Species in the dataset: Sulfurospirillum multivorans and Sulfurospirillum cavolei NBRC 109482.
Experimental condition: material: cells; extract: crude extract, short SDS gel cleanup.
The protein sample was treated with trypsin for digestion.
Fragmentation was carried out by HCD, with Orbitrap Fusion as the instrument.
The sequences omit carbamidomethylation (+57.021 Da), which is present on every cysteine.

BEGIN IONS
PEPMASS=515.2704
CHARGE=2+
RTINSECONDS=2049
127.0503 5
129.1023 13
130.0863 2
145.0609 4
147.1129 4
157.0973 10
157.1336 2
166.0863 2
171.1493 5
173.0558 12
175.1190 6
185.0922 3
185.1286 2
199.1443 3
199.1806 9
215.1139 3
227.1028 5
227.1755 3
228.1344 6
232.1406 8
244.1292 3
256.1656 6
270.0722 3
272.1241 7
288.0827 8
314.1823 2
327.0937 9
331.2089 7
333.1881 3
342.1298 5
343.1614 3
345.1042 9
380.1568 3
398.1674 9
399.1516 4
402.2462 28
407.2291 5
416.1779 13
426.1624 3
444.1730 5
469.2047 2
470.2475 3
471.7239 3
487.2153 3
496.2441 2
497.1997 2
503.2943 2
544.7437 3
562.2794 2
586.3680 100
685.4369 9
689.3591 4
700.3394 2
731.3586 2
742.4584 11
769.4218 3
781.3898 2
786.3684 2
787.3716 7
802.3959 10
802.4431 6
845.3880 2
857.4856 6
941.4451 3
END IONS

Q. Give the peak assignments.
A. 175.1190 y1 | 232.1406 y2 | 331.2089 y3 | 402.2462 y4 | 586.3680 y6 | 685.4369 y7 | 742.4584 y8 | 857.4856 y9 | 173.0558 b2 | 288.0827 b3 | 345.1042 b4 | 444.1730 b5 | 215.1139 y2-NH3 | 314.1823 y3-NH3 | 270.0722 b3-H2O | 327.0937 b4-H2O | 426.1624 b5-H2O | 497.1997 b6-H2O | 145.0609 a2 | 416.1779 a5 | 129.1023 int. GV-CO | 157.0973 int. GV | 157.1336 int. AI-CO | 185.1286 int. AI | 228.1344 int. GVA | 256.1656 int. AIA | 272.1241 int. DGV | 343.1614 int. DGVA

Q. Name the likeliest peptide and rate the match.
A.
1) GDDGVAIAVGR	near certain

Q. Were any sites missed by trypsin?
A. No.